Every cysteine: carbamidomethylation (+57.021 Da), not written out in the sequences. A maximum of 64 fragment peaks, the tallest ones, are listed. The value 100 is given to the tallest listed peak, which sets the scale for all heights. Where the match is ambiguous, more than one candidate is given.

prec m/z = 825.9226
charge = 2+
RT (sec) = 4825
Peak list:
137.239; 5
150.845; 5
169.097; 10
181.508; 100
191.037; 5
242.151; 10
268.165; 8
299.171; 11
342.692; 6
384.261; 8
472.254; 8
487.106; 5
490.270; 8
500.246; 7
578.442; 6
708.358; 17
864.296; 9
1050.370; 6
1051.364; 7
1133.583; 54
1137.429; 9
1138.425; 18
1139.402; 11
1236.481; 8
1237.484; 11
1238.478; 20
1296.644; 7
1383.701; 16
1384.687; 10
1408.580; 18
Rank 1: APVSYPNTLPESFTK
Confidence in the match: 90%
Mods: none | Elemental formula: C76H115N17O24 | Error: +0.3 ppm | Bond coverage: 5 of 14 | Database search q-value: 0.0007 | Protein match: Negative elongation factor B (NELFB, Q8WX92) | Residues: 399-413 | Order not shown by the fragments: A1-P2, P6-L9, P10-K15
Ions assigned:
y10: 1133.583
y6: 708.358
b2: 169.097
b3: 268.165
y11: 1296.644
b5-H2O: 500.246

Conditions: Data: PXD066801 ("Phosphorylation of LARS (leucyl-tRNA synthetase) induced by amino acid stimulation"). Sample: Homo sapiens. The study asks which post-translational modifications leucyl-tRNA synthetase (LARS) acquires when cells are stimulated with amino acids, linked to its lysosomal, mTORC1-activating role. FLAG-tagged LARS expressed in HEK293T cells was affinity-purified after 24 h amino acid starvation or after 1 h amino acid restimulation, and the LARS gel band was analysed for phosphorylation. Sample conditions: strain: HEK293T; material: cells; genotype: overexpression of FLAG-tagged LARS; extract: anti-FLAG affinity purification, in-gel digest of LARS band. Enzymatic digestion was performed using trypsin. Which instrument? Orbitrap Eclipse.